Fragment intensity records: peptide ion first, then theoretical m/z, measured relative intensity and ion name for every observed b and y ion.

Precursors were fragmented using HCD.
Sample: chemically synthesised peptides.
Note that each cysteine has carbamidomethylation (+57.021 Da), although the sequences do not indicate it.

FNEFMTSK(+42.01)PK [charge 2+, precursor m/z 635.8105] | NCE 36
147.113 12 y1
244.166 100 y2
262.119 82 b2
391.161 43 b3
414.271 30 y3
501.303 28 y4
538.230 2 b4
602.351 61 y5
733.391 62 y6
880.460 38 y7
1009.502 23 y8
1123.545 6 y9

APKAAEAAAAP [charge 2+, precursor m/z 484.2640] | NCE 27
116.071 100 y1
169.097 2 b2
187.108 27 y2
258.145 1 y3
297.192 1 b3
320.177 3 b7++
355.695 34 b8++
368.229 3 b4
391.214 43 b9++
426.732 5 b10++
439.266 5 b5
568.309 6 b6
639.346 13 b7
710.383 33 b8
781.420 55 b9
852.457 73 b10

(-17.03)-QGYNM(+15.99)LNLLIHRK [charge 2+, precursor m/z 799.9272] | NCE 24
147.113 6 y1
303.214 42 y2
440.273 100 y3
446.167 12 b4
553.357 57 y4
577.347 14 y9++
593.202 77 b5
634.369 16 y10++
666.441 34 y5
706.286 14 b6
726.874 53 b12++
779.525 25 y6
820.329 12 b7
893.568 39 y7
933.413 73 b8
1006.652 19 y8
1046.498 14 b9
1296.641 20 b11

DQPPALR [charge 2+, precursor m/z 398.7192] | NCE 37
175.119 29 y1
228.650 18 y4++
244.093 15 b2
277.176 16 y5++
288.203 5 y2
359.240 12 y3
456.293 98 y4
553.346 100 y5

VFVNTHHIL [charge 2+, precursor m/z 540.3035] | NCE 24
132.102 25 y1
245.186 10 y2
247.144 80 b2
382.245 15 y3
417.235 54 y7++
418.214 21 b7++
474.756 62 b8++
490.769 44 y8++
734.394 57 y6
833.463 100 y7
835.421 41 b7
980.531 14 y8

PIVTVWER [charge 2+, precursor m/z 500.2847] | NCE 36
175.119 19 y1
211.144 39 b2
304.162 2 y2
310.213 4 b3
411.260 2 b4
490.241 10 y3
589.309 11 y4
690.357 48 y5
789.425 100 y6
902.509 28 y7

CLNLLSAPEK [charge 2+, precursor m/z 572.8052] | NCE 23
147.113 6 y1
274.122 46 b2
373.208 30 y3
388.165 34 b3
444.245 21 y4
501.249 27 b4
531.277 51 y5
614.333 13 b5
644.361 52 y6
701.365 6 b6
757.445 26 y7
772.402 5 b7
871.488 100 y8
984.572 4 y9

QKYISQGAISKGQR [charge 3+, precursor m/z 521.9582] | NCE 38
175.119 35 y1
244.651 4 y4++
257.161 2 b2
288.167 13 y5++
303.178 3 y2
344.709 7 y6++
360.199 42 y3
380.227 5 y7++
408.738 12 y8++
420.224 7 b3
472.767 8 y9++
488.294 30 y4
516.283 50 y10++
572.825 10 y11++
575.326 100 y5
654.357 10 y12++
688.410 35 y6
759.447 12 y7
816.469 42 y8
876.457 1 b8
944.527 7 y9
1031.559 22 y10
1144.643 2 y11

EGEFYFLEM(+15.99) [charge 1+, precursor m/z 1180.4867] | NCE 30
166.053 78 y1
187.071 18 b2
295.096 100 y2
316.114 58 b3
408.180 58 y3
463.182 40 b4
555.248 48 y4
626.246 37 b5
718.312 15 y5
773.314 25 b6

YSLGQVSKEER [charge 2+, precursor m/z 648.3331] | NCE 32
175.119 7 y1
251.103 13 b2
304.162 13 y2
421.208 2 b4
433.204 4 y3
438.233 5 y7++
466.743 17 y8++
523.285 26 y9++
549.267 3 b5
561.299 5 y4
566.801 20 y10++
648.335 100 b6
747.400 23 y6
875.458 9 y7
932.480 34 y8
992.505 2 b9
1045.564 11 y9
1132.596 4 y10